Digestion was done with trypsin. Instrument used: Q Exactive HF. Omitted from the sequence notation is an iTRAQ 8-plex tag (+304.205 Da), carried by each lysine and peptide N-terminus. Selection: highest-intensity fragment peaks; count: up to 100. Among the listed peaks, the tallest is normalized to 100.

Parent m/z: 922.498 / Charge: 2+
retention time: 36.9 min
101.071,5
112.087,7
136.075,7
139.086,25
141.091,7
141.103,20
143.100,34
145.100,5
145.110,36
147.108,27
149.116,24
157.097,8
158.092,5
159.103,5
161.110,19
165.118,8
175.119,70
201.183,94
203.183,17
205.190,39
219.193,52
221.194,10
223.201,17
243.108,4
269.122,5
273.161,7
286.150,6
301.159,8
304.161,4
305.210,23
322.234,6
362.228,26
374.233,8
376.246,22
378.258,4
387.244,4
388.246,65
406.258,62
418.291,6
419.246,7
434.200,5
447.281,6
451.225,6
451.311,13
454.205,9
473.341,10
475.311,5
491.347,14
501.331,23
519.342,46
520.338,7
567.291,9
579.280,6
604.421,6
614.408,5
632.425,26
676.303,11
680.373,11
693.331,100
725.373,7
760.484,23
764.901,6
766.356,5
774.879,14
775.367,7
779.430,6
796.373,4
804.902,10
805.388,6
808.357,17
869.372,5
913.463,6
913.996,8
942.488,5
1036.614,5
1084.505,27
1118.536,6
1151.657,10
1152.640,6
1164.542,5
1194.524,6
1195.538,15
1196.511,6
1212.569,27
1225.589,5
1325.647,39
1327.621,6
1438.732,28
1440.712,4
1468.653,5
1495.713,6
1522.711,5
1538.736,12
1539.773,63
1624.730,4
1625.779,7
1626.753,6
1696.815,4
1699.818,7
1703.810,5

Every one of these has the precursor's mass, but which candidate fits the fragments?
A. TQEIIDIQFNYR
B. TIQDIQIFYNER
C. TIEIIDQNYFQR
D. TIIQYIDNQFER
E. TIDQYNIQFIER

Final answer: D, TIIQYIDNQFER.

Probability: 0.99
Matched peaks:
693.331	y5
175.119	y1
406.258	b1
519.342	b2
1325.647	y10
1438.732	y11
1084.505	y8
1212.569	y9
632.425	b3
305.210	whole tag
501.331	b2-18
760.484	b4
808.357	y6
1195.538	y9-17
491.347	a2
676.303	y5-17
1151.657	b7
136.075	Y immonium
112.087	R-17 immonium
451.225	y3
286.150	y2-18
579.280	y4
434.200	y3-17
158.092	y1-17
101.071	Q immonium
614.408	b3-18
304.161	y2
378.258	a1